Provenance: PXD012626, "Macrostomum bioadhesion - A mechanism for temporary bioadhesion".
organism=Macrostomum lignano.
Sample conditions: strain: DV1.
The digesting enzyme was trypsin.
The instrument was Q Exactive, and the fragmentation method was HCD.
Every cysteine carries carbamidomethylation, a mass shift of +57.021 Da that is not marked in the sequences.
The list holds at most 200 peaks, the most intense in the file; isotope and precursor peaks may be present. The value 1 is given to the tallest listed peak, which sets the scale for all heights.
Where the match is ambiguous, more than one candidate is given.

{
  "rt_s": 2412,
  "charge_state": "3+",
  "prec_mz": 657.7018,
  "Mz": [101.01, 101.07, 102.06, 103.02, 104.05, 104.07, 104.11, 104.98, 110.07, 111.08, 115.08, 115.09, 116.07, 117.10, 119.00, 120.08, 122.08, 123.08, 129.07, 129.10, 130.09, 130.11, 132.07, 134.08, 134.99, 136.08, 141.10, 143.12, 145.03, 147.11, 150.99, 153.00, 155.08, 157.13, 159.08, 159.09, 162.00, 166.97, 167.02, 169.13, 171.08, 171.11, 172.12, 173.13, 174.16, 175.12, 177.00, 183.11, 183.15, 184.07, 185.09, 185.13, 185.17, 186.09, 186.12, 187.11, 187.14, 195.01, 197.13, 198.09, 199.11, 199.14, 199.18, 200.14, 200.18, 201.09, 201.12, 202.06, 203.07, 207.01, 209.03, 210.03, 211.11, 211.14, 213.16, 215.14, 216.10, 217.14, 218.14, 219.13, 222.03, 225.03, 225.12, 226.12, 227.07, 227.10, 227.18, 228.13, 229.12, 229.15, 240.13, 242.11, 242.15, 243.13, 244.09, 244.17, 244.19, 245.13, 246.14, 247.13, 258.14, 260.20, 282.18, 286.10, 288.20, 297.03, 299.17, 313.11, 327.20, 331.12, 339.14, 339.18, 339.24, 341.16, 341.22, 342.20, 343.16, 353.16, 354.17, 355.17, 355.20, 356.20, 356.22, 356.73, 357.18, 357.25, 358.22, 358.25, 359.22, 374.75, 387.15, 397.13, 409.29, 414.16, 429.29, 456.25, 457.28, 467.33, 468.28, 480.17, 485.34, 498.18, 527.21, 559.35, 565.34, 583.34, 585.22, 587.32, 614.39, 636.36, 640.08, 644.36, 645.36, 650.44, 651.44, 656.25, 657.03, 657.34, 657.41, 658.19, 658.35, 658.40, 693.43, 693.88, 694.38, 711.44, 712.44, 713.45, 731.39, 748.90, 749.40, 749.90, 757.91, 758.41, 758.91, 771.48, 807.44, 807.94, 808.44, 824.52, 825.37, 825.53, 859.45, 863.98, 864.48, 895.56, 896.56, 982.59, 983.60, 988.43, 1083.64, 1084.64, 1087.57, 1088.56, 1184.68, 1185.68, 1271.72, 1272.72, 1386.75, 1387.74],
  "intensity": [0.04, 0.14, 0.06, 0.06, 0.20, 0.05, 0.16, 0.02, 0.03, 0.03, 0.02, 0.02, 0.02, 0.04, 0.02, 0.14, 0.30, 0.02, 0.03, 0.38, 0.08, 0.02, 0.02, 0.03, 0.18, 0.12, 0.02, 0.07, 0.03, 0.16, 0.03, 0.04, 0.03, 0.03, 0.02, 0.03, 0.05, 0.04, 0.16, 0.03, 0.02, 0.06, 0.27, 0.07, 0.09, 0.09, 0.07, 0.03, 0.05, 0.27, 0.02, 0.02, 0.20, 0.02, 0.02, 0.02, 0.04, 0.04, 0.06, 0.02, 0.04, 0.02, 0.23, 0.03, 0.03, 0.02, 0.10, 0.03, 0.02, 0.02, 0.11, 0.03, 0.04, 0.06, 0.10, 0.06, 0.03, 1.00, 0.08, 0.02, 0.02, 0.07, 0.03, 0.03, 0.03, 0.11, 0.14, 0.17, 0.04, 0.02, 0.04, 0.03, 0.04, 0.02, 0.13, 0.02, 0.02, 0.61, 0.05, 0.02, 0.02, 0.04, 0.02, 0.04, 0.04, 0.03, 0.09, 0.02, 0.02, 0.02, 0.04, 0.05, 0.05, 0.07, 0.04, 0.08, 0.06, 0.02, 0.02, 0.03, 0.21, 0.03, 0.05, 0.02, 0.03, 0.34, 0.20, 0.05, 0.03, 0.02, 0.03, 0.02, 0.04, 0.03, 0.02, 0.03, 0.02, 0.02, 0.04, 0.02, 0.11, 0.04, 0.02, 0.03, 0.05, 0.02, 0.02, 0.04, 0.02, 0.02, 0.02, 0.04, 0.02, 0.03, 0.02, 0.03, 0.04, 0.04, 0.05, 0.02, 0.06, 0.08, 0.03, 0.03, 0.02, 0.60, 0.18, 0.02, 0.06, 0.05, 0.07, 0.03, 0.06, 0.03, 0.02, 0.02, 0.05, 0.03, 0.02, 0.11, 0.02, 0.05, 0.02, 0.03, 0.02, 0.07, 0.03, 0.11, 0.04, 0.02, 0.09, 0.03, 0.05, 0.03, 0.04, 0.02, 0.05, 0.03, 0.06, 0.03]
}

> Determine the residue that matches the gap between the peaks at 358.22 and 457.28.
Spacing 99.06 -> valine (V), residue mass 99.07.

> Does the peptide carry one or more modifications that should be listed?
Negative.

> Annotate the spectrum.
y1+ +K = 147.11 | y2+ +L = 260.20 | y3+ +P = 357.25 | y4+ +K = 485.34 | y5+ +E = 614.39 | y6+ +P = 711.44 | y6++ = 356.22 | y7+ +L = 824.52 | y8+ +A = 895.56 | y9+ +S = 982.59 | y10+ +T = 1083.64 | y11+ +T = 1184.68 | y12+ +S = 1271.72 | y12++ = 636.36 | y13+ +D = 1386.75 | y13++ = 693.88 | y14++ +Q = 757.91 | y15++ +V = 807.44 | y16++ +L = 863.98 | b2+ +ML = 245.13 | b3+ +L = 358.22 | b4+ +V = 457.28 | y1-H2O+ = 129.10 | y1-NH3+ = 130.09 | y3-H2O+ = 339.24 | y4-H2O+ = 467.33 | y6-H2O+ = 693.43 | y14-H2O++ = 748.90 | y14-NH3++ = 749.40 | a2+ = 217.14 | a4+ = 429.29 | internal ALP = 282.18 | internal QDS-H2O = 313.11 | internal QDS = 331.12 | internal LVQ = 341.22 | internal PEK = 355.20 | internal LVQD = 456.25 | internal LPEK = 468.28 | internal PEKPL = 565.34 | immonium Q = 101.07 | immonium E = 102.06 | immonium M = 104.05 | y1-H2O+ iso1 = 130.11 | a2+ iso1 = 218.14 | b2+ iso1 = 246.14 | internal PEK iso1 = 356.20 | y6++ iso1 = 356.73 | y3+ iso1 = 358.25 | b3+ iso1 = 359.22 | y13++ iso1 = 694.38 | y6+ iso1 = 712.44 | y6+ iso2 = 713.45 | y14-NH3++ iso1 = 749.90 | y14++ iso1 = 758.41 | y14++ iso2 = 758.91 | y15++ iso1 = 807.94 | y15++ iso2 = 808.44 | y7+ iso1 = 825.53 | y16++ iso1 = 864.48 | y8+ iso1 = 896.56 | y9+ iso1 = 983.60 | y10+ iso1 = 1084.64 | y11+ iso1 = 1185.68 | y12+ iso1 = 1272.72

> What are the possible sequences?
MLLVQDSTTSALPEKPLK 99%

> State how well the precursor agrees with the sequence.
theoretical_mz=657.6992; error=+3.9 ppm.